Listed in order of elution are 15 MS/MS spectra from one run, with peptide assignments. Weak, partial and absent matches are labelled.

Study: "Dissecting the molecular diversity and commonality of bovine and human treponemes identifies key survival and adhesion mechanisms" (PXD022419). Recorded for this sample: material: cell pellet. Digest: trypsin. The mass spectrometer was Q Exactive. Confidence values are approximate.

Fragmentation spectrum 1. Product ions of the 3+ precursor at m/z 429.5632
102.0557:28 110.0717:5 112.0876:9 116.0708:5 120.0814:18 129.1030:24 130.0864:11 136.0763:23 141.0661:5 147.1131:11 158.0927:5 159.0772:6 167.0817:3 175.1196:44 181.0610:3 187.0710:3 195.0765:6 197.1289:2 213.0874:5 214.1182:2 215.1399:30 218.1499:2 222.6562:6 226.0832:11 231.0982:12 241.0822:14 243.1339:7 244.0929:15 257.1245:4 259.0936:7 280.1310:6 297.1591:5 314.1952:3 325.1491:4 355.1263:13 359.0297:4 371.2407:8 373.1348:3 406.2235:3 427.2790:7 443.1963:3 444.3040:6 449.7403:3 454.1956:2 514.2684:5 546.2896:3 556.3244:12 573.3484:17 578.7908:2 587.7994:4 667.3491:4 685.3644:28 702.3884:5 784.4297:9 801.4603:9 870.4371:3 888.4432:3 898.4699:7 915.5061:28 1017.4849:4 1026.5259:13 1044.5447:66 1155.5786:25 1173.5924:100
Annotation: imm. E at 102.0557, y1-18 at 129.1030, y1-17 at 130.0864, y1 at 147.1131, internal VN at 214.1182, a2 at 215.1399, b2 at 243.1339, y10-18(2+) at 449.7403, y11-17(2+) at 514.2684, y12-17(2+) at 578.7908, y7-18 at 685.3644, y8-18 at 784.4297, b9 at 898.4699, y11-18 at 1026.5259, y11 at 1044.5447, y12-18 at 1155.5786, y12 at 1173.5924
Top candidate: IEQGGVNISGGQK [moderate, 75%]

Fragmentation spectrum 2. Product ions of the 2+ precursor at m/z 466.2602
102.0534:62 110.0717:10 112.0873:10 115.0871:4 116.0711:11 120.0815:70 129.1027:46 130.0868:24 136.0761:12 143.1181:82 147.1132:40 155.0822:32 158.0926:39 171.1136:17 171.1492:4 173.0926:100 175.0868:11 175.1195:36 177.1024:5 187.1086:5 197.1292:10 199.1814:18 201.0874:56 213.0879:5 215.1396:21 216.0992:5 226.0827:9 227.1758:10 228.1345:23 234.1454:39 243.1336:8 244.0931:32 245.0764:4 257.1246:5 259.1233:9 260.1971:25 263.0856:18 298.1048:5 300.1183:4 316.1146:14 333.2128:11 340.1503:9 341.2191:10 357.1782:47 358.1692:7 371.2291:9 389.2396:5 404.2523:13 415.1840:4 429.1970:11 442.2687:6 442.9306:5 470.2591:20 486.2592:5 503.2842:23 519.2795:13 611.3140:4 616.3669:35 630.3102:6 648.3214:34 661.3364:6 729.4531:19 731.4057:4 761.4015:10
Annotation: y1-18 at 129.1027, y1-17 at 130.0868, a2 at 143.1181, y1 at 147.1132, b2 at 171.1136, y2 at 234.1454, internal EDA-18 at 298.1048, internal EDA at 316.1146, y3 at 333.2128, y4 at 404.2523, internal EDAV at 415.1840, internal IEDA at 429.1970, y5 at 519.2795, y6-18 at 630.3102, y6 at 648.3214, y7 at 761.4015
Top candidate: GLIEDAVSK [very high, 99%]

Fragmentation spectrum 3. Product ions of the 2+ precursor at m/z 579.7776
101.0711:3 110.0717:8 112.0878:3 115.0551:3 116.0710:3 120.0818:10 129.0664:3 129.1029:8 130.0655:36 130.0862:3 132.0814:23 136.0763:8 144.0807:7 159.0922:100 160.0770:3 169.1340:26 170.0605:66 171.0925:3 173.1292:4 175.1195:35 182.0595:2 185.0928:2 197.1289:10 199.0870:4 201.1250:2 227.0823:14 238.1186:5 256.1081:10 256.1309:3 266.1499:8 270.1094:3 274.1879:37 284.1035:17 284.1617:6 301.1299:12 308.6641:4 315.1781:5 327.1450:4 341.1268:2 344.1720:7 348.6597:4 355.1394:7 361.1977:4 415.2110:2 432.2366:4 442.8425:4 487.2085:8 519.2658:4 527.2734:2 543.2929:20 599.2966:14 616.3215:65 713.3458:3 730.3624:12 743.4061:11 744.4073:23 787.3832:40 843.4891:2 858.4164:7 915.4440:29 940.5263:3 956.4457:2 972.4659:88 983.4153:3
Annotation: internal GA-28 at 101.0711, imm. R-17 at 112.0878, internal GA at 129.0664, imm. W at 159.0922, y1 at 175.1195, internal PS at 185.0928, internal PSA-18 at 238.1186, internal PSA at 256.1309, b3 at 301.1299, y5(2+) at 308.6641, y2-17 at 344.1720, y2 at 361.1977, y3-17 at 415.2110, y3 at 432.2366, y4 at 519.2658, y5-17 at 599.2966, y5 at 616.3215, y6-17 at 713.3458, y6 at 730.3624, y7 at 787.3832, y8 at 858.4164, y9 at 915.4440, y10 at 972.4659
Top candidate: WGGAGNPSAWR [very high, 99%]

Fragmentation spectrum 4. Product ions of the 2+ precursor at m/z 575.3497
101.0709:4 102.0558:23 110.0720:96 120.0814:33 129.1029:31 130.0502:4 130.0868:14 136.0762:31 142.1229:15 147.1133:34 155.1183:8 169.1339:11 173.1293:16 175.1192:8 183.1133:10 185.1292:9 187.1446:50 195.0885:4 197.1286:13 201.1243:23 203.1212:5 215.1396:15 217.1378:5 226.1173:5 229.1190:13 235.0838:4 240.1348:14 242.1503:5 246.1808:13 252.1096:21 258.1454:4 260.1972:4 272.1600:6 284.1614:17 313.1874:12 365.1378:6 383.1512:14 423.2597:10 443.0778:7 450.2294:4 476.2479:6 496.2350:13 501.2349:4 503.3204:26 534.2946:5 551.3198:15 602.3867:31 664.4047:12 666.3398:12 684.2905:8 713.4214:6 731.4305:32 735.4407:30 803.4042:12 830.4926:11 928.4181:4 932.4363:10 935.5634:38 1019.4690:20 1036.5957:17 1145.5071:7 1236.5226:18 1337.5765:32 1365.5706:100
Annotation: imm. Q at 101.0709, y1-18 at 129.1029, y1-17 at 130.0868, imm. Y at 136.0762, y1 at 147.1133, a2 at 187.1446, b2-18 at 197.1286, b2 at 215.1396, y2 at 260.1972, internal SIA at 272.1600, b3-18 at 284.1614, internal AIQ at 313.1874, y3 at 423.2597, internal AIQY at 476.2479, y4-17 at 534.2946, y4 at 551.3198, y5 at 664.4047, y6 at 735.4407, y8 at 935.5634
Top candidate: ITSIAIQYIK [very high, 99%]
Probably co-isolated: HNMILGHESC(+57.02)GEVVEVGSLVK, charge 4, m/z 574.29; its peaks: y2 at 246.1808, b2 at 252.1096, b3 at 383.1512, b4 at 496.2350, y5 at 503.3204, y6 at 602.3867, b6 at 666.3398, y7 at 731.4305, b7 at 803.4042, b8 at 932.4363, b9 at 1019.4690, b11 at 1236.5226, b12 at 1365.5706

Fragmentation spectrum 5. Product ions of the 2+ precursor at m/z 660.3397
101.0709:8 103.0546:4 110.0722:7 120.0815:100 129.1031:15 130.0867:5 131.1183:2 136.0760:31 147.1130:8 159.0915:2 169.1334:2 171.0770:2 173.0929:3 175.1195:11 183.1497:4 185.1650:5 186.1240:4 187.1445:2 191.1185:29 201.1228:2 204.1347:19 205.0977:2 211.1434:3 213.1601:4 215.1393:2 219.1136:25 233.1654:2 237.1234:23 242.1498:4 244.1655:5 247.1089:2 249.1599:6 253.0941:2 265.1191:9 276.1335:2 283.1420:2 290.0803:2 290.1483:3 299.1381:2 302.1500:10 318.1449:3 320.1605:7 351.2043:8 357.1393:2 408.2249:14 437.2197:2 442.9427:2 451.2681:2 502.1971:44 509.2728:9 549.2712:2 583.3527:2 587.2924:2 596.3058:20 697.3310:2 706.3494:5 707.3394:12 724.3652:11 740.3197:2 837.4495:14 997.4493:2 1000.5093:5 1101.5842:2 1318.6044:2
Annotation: imm. Q at 101.0709, imm. F at 120.0815, y1-18 at 129.1031, y1-17 at 130.0867, imm. Y at 136.0760, y1 at 147.1130, internal AT at 173.0929, y2-18 at 186.1240, a2 at 191.1185, y2 at 204.1347, internal GF at 205.0977, b2 at 219.1136, internal TY-28 at 237.1234, internal LQ at 242.1498, internal TY-18 at 247.1089, internal TY at 265.1191, b3-18 at 302.1500, b3 at 320.1605, y3 at 351.2043, y4 at 408.2249, y5 at 509.2728, b5 at 596.3058, b6-18 at 706.3494, b6-17 at 707.3394, b6 at 724.3652, y8 at 837.4495, y9 at 1000.5093
Top candidate: FATYLQSTGFGK [very high, 99%]

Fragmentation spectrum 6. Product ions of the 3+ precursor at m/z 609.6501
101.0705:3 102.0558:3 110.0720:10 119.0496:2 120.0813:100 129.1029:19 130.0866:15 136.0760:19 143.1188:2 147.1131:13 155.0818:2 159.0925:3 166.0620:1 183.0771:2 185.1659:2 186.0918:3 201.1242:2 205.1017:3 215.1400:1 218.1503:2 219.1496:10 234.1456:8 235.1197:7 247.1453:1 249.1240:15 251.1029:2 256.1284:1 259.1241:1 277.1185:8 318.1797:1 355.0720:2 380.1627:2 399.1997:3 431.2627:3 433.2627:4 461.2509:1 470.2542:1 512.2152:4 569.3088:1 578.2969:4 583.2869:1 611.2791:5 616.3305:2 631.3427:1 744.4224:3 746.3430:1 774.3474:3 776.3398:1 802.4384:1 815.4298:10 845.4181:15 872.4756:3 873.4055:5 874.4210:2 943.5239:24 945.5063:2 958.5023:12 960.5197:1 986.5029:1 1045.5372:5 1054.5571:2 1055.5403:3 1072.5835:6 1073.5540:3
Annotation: imm. Q at 101.0705, imm. H at 110.0720, imm. F at 120.0813, y1-18 at 129.1029, y1-17 at 130.0866, imm. Y at 136.0760, y1 at 147.1131, y2-17 at 201.1242, y2 at 218.1503, a2 at 219.1496, internal PH at 235.1197, b2 at 247.1453, internal YS at 251.1029, y9-18(2+) at 461.2509, y9(2+) at 470.2542, y8 at 802.4384
Top candidate: FVYSFFPHTGQVQAAK [high, 90%]

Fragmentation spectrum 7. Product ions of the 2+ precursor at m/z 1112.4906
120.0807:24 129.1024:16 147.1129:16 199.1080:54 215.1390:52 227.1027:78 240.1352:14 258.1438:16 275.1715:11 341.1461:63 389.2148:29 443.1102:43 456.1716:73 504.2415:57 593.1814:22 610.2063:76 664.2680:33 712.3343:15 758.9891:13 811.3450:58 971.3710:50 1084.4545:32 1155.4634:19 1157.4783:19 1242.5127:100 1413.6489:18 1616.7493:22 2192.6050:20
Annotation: imm. F at 120.0807, y1-18 at 129.1024, y1 at 147.1129, internal PE-28 at 199.1080, a2 at 215.1390, internal PE at 227.1027, y2-17 at 258.1438, y2 at 275.1715, internal PEN at 341.1461, y3 at 389.2148, internal PEND at 456.1716, y4 at 504.2415, y5 at 664.2680, y6 at 811.3450, y7 at 971.3710, y8 at 1084.4545
Top candidate: EIPENDNGISALC(+57.02)FC(+57.02)DNQK [very high, 99%]

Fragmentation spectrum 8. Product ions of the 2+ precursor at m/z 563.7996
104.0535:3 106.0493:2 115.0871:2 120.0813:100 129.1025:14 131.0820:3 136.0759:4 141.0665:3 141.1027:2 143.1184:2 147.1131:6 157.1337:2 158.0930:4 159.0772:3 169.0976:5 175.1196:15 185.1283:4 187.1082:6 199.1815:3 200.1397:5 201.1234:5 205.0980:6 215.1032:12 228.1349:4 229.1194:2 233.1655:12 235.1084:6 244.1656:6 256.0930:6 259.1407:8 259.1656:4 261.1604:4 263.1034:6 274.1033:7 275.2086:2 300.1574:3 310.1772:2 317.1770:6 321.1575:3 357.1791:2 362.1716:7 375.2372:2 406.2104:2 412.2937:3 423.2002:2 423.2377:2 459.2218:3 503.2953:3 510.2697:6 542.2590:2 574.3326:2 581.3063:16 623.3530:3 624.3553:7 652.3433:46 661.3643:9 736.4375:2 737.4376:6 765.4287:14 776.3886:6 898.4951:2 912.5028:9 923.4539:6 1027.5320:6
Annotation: imm. F at 120.0813, internal AS-28 at 131.0820, internal AS-18 at 141.0665, internal IA-28 at 157.1337, y1-17 at 158.0930, internal AS at 159.0772, y1 at 175.1196, internal IA at 185.1283, a2 at 187.1082, b2 at 215.1032, internal FI-28 at 233.1655, internal SF at 235.1084, y2-17 at 259.1407, internal FI at 261.1604, internal DF at 263.1034, b3 at 362.1716, y3-17 at 406.2104, y3 at 423.2377, y4 at 510.2697, y5 at 581.3063, y6 at 652.3433, y7 at 765.4287, y8 at 912.5028, y9 at 1027.5320
Top candidate: VDFIAASFTR [very high, 99%]
Probably co-isolated: NLEQGIIFDSAQTVR, charge 3, m/z 564.30; its peaks: b2 at 228.1349, b3 at 357.1791, y3 at 375.2372, y4 at 503.2953, b5 at 542.2590, y5 at 574.3326, y6 at 661.3643, y7 at 776.3886

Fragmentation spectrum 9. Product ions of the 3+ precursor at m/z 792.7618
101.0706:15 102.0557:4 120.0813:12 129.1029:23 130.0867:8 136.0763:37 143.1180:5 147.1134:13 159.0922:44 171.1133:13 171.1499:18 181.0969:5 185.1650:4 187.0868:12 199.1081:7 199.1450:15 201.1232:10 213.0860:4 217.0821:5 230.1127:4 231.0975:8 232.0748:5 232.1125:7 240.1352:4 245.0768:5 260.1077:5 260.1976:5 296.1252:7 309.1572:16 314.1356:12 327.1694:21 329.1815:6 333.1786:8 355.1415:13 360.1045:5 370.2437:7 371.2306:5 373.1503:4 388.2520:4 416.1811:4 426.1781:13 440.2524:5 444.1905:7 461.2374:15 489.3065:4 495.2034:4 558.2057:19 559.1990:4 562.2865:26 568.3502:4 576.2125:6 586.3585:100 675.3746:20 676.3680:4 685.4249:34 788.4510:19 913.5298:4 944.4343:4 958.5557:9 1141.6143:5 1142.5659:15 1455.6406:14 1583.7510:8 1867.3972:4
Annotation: imm. E at 102.0557, y1-18 at 129.1029, y1-17 at 130.0867, imm. Y at 136.0763, y1 at 147.1134, a2 at 171.1499, b2 at 199.1450, internal TGA at 230.1127, y7-18(2+) at 329.1815, y3 at 333.1786, internal LEK at 371.2306, y5 at 461.2374, y6 at 562.2865, y7 at 675.3746, y8 at 788.4510, y10 at 958.5557, b10 at 1142.5659
Top candidate: VVTELEKNNDLYAVIITGAGEK [high, 90%]
Probably co-isolated: EGWAC(+57.02)VSNDPTDEDIVPTQLK, charge 3, m/z 792.04; its peaks: y2 at 260.1976, b3 at 373.1503, b4 at 444.1905, y4 at 489.3065, y5 at 586.3585, y6 at 685.4249

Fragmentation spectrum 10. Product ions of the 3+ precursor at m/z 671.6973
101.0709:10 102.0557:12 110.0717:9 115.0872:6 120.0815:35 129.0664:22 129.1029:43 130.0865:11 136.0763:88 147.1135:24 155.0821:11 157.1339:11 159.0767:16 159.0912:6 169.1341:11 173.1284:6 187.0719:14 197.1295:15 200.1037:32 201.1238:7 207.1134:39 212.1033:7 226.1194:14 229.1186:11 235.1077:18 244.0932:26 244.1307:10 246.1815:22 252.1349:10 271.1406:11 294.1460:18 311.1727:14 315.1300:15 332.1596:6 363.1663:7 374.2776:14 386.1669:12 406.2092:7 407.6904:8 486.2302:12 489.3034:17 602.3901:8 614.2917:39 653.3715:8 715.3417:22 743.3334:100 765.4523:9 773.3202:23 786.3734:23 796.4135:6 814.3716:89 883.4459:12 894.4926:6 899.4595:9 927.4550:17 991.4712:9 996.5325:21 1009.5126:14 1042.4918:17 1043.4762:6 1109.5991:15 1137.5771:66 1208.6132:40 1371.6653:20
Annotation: imm. F at 120.0815, y1-18 at 129.1029, y1-17 at 130.0865, imm. Y at 136.0763, y1 at 147.1135, b2 at 212.1033, y2 at 246.1815, b3-17 at 294.1460, b3 at 311.1727, internal SFP at 332.1596, y4 at 489.3034, y12(2+) at 653.3715, y7 at 796.4135, y8 at 883.4459, y9 at 996.5325, y10 at 1109.5991
Top candidate: NPVYSFPVLLSSGYKDVK [very high, 99%]
Probably co-isolated: DDRVQEALDAGAAYAGADEYIDKVK, charge 4, m/z 671.58; its peaks: y3 at 374.2776, b4 at 486.2302, y5 at 602.3901, b5 at 614.2917, b6 at 743.3334, y6 at 765.4523, b7 at 814.3716, y7 at 894.4926, b8 at 927.4550, y8 at 1009.5126, y10 at 1137.5771, y11 at 1208.6132

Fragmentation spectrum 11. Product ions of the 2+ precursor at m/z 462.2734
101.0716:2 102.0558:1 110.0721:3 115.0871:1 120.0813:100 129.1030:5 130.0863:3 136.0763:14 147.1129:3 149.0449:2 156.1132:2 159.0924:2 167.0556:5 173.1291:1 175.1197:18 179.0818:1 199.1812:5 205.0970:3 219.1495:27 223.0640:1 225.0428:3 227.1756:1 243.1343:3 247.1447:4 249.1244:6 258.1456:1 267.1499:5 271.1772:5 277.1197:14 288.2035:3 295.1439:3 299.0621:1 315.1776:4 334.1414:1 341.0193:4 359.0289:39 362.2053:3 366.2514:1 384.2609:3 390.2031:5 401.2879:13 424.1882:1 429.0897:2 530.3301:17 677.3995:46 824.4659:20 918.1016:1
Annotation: imm. E at 102.0558, imm. F at 120.0813, y1 at 175.1197, internal LL-28 at 199.1812, a2 at 219.1495, internal LL at 227.1756, internal EL at 243.1343, b2 at 247.1447, internal FE-28 at 249.1244, internal FF-28 at 267.1499, y2-17 at 271.1772, internal FE at 277.1197, y2 at 288.2035, internal FF at 295.1439, y3-17 at 384.2609, internal FEL at 390.2031, y3 at 401.2879, internal FFE at 424.1882, y4 at 530.3301, y5 at 677.3995, y6 at 824.4659
Top candidate: VFFELLR [very high, 99%]

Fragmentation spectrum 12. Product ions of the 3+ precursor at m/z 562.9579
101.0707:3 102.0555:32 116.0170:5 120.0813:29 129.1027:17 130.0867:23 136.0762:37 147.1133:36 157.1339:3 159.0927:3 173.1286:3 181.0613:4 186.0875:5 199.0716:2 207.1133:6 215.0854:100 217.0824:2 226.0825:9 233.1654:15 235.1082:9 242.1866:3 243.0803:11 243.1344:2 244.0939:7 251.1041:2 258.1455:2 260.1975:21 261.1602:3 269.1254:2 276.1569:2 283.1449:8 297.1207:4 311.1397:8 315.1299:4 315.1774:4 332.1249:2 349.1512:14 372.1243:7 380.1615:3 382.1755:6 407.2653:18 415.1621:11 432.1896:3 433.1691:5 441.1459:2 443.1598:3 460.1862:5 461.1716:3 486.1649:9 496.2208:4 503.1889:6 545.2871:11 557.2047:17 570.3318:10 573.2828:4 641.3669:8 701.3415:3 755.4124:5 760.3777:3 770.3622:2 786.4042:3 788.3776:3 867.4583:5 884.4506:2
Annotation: imm. Q at 101.0707, imm. E at 102.0555, imm. F at 120.0813, y1-18 at 129.1027, y1-17 at 130.0867, imm. Y at 136.0762, y1 at 147.1133, y2-18 at 258.1455, y2 at 276.1569, a5 at 545.2871, b5 at 573.2828, b6 at 701.3415, a7 at 760.3777, b7-18 at 770.3622, y6 at 786.4042, b7 at 788.3776
Top candidate: MRDGLQSIYSFLEK [high, 90%]

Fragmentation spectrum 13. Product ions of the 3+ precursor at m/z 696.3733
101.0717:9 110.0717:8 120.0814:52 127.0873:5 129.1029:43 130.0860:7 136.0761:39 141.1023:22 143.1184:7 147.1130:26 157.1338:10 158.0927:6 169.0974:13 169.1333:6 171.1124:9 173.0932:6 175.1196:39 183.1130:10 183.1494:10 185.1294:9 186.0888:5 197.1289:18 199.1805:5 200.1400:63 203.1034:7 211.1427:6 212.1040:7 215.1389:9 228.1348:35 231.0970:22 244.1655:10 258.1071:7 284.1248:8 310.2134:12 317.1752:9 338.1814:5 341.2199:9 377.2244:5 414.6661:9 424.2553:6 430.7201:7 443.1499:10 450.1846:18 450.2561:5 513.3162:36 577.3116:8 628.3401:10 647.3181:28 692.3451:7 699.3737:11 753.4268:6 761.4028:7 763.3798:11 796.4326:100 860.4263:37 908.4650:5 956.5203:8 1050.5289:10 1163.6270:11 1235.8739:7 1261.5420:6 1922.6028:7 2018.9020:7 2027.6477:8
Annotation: imm. F at 120.0814, y1-17 at 158.0927, y1 at 175.1196, a2 at 183.1494, internal AGG at 186.0888, b2 at 211.1427, internal GVA at 228.1348, internal ADA at 258.1071, internal PAD at 284.1248, b3 at 310.2134, internal PVLN at 424.2553, y8(2+) at 430.7201, y5-64 at 513.3162, y5 at 577.3116, y6-64 at 628.3401, y6 at 692.3451, b7-18 at 753.4268, y7 at 763.3798, y8-64 at 796.4326, y8 at 860.4263, b10 at 956.5203
Top candidate: LPVLNFSAGGVATPADAALM(+15.99)R [high, 90%]

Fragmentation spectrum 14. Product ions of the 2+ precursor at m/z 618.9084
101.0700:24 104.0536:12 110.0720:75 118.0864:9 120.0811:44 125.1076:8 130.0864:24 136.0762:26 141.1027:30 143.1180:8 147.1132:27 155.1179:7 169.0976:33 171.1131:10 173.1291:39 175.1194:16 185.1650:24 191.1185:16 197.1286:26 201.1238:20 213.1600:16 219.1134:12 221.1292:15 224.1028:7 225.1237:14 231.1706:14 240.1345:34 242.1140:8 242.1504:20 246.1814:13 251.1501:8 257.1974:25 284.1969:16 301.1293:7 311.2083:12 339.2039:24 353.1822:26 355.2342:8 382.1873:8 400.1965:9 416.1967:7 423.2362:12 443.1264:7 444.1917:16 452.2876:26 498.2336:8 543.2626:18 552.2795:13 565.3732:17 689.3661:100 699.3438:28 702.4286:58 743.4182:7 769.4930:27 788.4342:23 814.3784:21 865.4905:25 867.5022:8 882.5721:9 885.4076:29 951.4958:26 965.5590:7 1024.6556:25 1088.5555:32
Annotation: y1 at 175.1194, a2 at 185.1650, b2 at 213.1600, b3 at 284.1969, b4 at 355.2342, y7 at 769.4930, y8 at 882.5721, y10 at 1024.6556
Top candidate: IVAALSAIIPIR [high, 90%]
Probably co-isolated: LSPAAVLLHYVPSGMAVK, charge 3, m/z 618.35; its peaks: y1 at 147.1132, b2 at 201.1238, y2 at 246.1814, y7 at 689.3661, y8 at 788.4342, y9 at 951.4958, y10 at 1088.5555

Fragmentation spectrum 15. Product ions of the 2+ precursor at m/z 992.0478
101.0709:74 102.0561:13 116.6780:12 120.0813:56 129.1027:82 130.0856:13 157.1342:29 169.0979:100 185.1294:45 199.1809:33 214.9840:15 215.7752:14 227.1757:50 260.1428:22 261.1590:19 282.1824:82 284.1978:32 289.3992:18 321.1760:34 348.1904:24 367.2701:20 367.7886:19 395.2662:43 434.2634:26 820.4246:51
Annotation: imm. Q at 101.0709, imm. E at 102.0561, y1-18 at 129.1027, y1-17 at 130.0856, a2 at 199.1809, b2 at 227.1757, internal PAL at 282.1824, internal LVA at 284.1978, y3 at 321.1760, internal PALL at 395.2662, y4 at 434.2634, y8 at 820.4246
Top candidate: ILQPALLVADEPSAMLSSK [low, 60%]